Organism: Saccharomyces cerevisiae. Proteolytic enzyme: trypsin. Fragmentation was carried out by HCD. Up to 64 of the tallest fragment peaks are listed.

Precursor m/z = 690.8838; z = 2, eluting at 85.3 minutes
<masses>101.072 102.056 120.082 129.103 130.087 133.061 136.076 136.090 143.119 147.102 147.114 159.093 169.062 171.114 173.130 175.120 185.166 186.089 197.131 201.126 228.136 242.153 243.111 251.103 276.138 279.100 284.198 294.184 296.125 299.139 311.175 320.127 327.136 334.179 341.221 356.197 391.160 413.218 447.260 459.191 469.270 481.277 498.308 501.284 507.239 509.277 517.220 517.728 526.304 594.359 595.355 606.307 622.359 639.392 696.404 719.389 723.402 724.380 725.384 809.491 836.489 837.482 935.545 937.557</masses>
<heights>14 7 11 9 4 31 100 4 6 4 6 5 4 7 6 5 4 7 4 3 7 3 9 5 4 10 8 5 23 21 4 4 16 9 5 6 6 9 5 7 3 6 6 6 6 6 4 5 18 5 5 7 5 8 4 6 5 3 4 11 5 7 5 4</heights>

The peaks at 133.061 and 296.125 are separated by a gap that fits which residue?
The step is 163.064; tyrosine (Y) has residue mass 163.063 and matches it.

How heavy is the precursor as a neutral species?
Subtract 1.00728 from the m/z and multiply the result by 2: 1379.753 Da.

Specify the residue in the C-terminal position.
Residue: asparagine (N).

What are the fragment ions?
133.061 [y1 +N], 296.125 [y2 +Y], 459.191 [y3 +Y], 171.114 [b2 +AV], 413.218 [b4 +QN], 526.304 [b5 +I], 639.392 [b6 +I], 809.491 [b8 +LG], 279.100 [y2-17], 509.277 [b5-17], 622.359 [b6-17], 143.119 [a2], 498.308 [a5], 228.136 [VQ internal], 243.111 [QN internal], 284.198 [ILG internal], 299.139 [YY-28 internal], 327.136 [YY internal], 334.179 [GIY internal], 341.221 [NII internal], 356.197 [QNI internal], 447.260 [LGIY internal], 101.072 [Imm-Q], 136.076 [Imm-Y]

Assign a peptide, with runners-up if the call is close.
AVQNIILGIYYN (prob. 99%)

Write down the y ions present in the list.
y1, y2 and y3.